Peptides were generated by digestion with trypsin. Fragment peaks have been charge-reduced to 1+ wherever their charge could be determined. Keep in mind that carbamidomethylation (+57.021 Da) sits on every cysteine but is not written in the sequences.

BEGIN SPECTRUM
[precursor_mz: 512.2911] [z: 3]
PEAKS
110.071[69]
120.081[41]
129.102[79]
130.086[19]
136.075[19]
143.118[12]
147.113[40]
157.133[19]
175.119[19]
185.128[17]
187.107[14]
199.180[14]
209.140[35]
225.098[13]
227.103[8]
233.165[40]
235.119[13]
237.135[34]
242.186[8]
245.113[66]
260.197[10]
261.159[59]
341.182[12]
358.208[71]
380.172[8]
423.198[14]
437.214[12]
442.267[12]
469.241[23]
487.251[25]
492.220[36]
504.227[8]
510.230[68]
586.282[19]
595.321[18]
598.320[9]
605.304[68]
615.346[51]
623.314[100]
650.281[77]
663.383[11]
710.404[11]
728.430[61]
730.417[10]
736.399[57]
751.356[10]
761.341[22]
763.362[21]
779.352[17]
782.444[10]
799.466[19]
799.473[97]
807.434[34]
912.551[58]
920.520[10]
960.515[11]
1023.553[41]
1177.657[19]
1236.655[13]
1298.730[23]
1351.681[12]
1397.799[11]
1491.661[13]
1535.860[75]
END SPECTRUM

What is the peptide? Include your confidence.
HVDASILALKEPNK [99%]

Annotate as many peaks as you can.
b6 at 623.314 | y1-H2O at 129.102 | y3 at 358.208 | imm(H) at 110.071 | b6-H2O at 605.304 | b5 at 510.230 | y6 at 728.430 | y8 at 912.551 | b7 at 736.399 | y5 at 615.346 | y1 at 147.113 | b5-H2O at 492.220 | a2 at 209.140 | b2 at 237.135 | b8 at 807.434 | y4 at 487.251 | y12 at 1298.730 | y4-H2O at 469.241 | y7 at 799.466 | int. LA-CO at 157.133 | y1-NH3 at 130.086 | b11 at 1177.657 | a6 at 595.321 | int. LA at 185.128 | b4 at 423.198 | y3-NH3 at 341.182 | int. ALKE at 442.267 | y13 at 1397.799 | b9 at 920.520 | y7-NH3 at 782.444 | y5-NH3 at 598.320 | int. LK at 242.186 | int. EP at 227.103